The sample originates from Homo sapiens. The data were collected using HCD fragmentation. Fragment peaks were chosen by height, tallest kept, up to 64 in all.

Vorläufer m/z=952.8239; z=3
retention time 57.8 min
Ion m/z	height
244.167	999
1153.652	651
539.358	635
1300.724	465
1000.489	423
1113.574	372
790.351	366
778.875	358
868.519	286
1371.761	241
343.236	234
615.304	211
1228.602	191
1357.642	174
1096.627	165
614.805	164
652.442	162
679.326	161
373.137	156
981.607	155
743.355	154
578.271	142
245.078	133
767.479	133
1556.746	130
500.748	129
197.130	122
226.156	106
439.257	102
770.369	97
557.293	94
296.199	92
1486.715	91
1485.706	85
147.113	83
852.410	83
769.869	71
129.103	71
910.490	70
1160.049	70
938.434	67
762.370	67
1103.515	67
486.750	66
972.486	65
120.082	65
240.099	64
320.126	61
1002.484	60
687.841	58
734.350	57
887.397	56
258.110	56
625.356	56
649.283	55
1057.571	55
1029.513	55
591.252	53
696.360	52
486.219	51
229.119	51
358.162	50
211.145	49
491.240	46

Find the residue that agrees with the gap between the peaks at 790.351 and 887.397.
The distance between the peaks is 97.046, which fits the residue mass of proline (P), 97.053.

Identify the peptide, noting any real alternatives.
GAAGPHSPDPLLDEQAFGDLTDLPVVPK
Posterior probability: 99%

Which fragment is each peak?
| m/z | ion |
|---|---|
| 120.082 | immonium F |
| 129.103 | y1-H2O |
| 147.113 | y1 |
| 197.130 | int. PV |
| 211.145 | int. PL |
| 226.156 | y2-H2O |
| 229.119 | int. LD |
| 240.099 | int. EQ-H2O |
| 244.167 | y2 |
| 245.078 | int. DE |
| 258.110 | int. EQ |
| 296.199 | int. PVV |
| 320.126 | int. FGD |
| 343.236 | y3 |
| 358.162 | int. LDE |
| 373.137 | int. DEQ |
| 439.257 | int. DPLL |
| 486.219 | int. LDEQ |
| 491.240 | b6 |
| 500.748 | b11++ |
| 539.358 | y5 |
| 557.293 | b12++ |
| 578.271 | b7 |
| 614.805 | b13++ |
| 615.304 | b13++ M+1 |
| 652.442 | y6 |
| 679.326 | b14++ |
| 696.360 | int. PLLDEQ |
| 734.350 | b15-H2O++ |
| 743.355 | b15++ |
| 769.869 | b16-H2O++ |
| 770.369 | b16-H2O++ M+1 |
| 778.875 | b16++ |
| 790.351 | b9 |
| 852.410 | b17++ |
| 868.519 | y8 |
| 887.397 | b10 |
| 938.434 | b19++ |
| 981.607 | y9 |
| 1000.489 | b11 |
| 1096.627 | y10 |
| 1113.574 | b12 |
| 1153.652 | y11 |
| 1228.602 | b13 |
| 1300.724 | y12 |
| 1357.642 | b14 |
| 1371.761 | y13 |
| 1485.706 | b15 |
| 1486.715 | b15 M+1 |
| 1556.746 | b16 |

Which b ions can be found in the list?
b6, b7, b9, b10, b11, b12, b13, b14, b15, b16, b17 and b19.